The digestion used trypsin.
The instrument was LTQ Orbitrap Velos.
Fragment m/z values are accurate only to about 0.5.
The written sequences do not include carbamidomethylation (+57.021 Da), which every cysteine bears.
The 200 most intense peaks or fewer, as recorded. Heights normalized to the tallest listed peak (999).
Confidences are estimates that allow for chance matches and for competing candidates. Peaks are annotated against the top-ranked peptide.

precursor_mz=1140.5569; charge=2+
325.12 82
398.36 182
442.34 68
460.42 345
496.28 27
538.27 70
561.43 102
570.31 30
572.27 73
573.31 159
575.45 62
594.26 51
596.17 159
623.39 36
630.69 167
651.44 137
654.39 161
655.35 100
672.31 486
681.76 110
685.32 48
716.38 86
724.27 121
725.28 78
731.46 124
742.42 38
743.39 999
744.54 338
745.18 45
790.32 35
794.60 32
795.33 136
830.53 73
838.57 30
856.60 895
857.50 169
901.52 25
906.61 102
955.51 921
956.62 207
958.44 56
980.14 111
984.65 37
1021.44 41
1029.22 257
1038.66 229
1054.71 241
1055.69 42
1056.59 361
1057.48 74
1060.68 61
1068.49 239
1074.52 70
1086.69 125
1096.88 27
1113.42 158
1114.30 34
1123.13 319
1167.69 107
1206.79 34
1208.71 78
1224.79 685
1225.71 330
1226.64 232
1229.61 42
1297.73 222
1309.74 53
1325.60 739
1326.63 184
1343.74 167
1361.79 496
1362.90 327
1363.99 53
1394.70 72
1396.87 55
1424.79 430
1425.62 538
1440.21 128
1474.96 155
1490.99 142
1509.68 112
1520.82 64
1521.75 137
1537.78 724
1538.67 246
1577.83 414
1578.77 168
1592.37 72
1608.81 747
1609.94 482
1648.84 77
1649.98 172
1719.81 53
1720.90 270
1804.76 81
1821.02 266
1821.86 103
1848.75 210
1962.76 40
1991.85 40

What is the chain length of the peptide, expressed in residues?
It has 22 residues.

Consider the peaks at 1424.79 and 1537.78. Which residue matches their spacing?
The observed gap, 112.99, agrees with the residue mass of leucine or isoleucine (L/I), 113.08.

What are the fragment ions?
460.42 (y4) | 575.45 (y5) | 672.31 (y6) | 743.39 (y7) | 856.60 (y8) | 955.51 (y9) | 1054.71 (y10) | 1167.69 (y11) | 1224.79 (y12) | 1361.79 (y13) | 681.76 (y13++) | 1490.99 (y14) | 1577.83 (y15) | 1648.84 (y16) | 1719.81 (y17) | 1068.49 (y20++) | 561.43 (b5) | 790.32 (b8) | 1056.59 (b10) | 1113.42 (b11) | 1325.60 (b13) | 1424.79 (b14) | 1537.78 (b15) | 1608.81 (b16) | 1821.02 (b18) | 442.34 (y4-H2O) | 838.57 (y8-H2O) | 1206.79 (y12-H2O) | 1343.74 (y13-H2O) | 685.32 (b7-H2O) | 901.52 (b9-H2O) | 1208.71 (b12-H2O) | 1520.82 (b15-NH3) | 1991.85 (b20-NH3) | 1297.73 (a13) | 744.54 (y7 isotope) | 857.50 (y8 isotope) | 956.62 (y9 isotope) | 1055.69 (y10 isotope) | 1057.48 (b10 isotope) | 1114.30 (b11 isotope) | 1225.71 (y12 isotope) | 1326.63 (b13 isotope) | 1362.90 (y13 isotope) | 1538.67 (b15 isotope) | 1578.77 (y15 isotope) | 1609.94 (b16 isotope) | 1821.86 (b18 isotope)

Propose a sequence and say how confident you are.
- SGCQQAASEHGLVVIAPDTSPR, probability 0.99